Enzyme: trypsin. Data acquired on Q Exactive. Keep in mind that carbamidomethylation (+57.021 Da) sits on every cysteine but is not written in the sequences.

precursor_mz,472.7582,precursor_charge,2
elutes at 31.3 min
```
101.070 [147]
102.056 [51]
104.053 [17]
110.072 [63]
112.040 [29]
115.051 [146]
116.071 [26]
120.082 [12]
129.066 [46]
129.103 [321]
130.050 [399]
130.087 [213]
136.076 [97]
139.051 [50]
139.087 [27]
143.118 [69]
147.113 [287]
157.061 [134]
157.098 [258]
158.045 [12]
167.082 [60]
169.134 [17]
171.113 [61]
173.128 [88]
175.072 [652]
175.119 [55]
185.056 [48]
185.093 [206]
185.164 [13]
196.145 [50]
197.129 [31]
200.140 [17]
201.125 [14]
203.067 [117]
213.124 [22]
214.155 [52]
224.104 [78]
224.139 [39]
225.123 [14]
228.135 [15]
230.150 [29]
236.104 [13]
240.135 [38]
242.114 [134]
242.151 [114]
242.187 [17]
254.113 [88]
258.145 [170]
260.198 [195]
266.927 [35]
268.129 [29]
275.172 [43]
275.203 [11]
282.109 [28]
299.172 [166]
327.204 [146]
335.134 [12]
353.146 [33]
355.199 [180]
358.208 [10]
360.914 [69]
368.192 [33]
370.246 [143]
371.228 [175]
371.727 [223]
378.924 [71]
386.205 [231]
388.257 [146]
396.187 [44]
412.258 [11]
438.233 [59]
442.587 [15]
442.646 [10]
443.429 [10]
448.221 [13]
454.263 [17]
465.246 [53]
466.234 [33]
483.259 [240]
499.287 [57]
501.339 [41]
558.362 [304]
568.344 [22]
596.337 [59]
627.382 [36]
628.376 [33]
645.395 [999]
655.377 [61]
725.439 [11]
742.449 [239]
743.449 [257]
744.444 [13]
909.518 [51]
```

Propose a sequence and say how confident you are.
DSPSGIQIK 0.99

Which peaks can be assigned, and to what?
- 645.40: y6
- 175.07: a2
- 129.10: y1-H2O
- 558.36: y5
- 147.11: y1
- 157.10: internal SP-CO
- 483.26: internal PSGIQ
- 742.45: y7
- 386.21: internal SGIQ
- 371.73: y7^2
- 130.09: y1-NH3
- 185.09: internal SP
- 260.20: y2
- 355.20: internal PSGI
- 371.23: y3-NH3
- 258.15: internal SGI
- 299.17: internal GIQ
- 101.07: immonium Q
- 388.26: y3
- 370.25: y3-H2O
- 242.11: internal PSG
- 203.07: b2
- 242.15: internal IQ
- 224.10: internal PSG-H2O
- 143.12: internal GI-CO
- 171.11: internal GI
- 167.08: internal SP-H2O
- 214.16: internal IQ-CO
- 185.06: b2-H2O
- 501.34: y4
- 240.14: internal SGI-H2O
- 627.38: y6-H2O
- 282.11: b3-H2O
- 242.19: y2-H2O
- 412.26: internal GIQI

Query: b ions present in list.
b2.

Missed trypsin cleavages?
Count: 0.

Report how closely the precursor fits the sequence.
By calculation the m/z is 472.7560, which means an error of +4.6 ppm.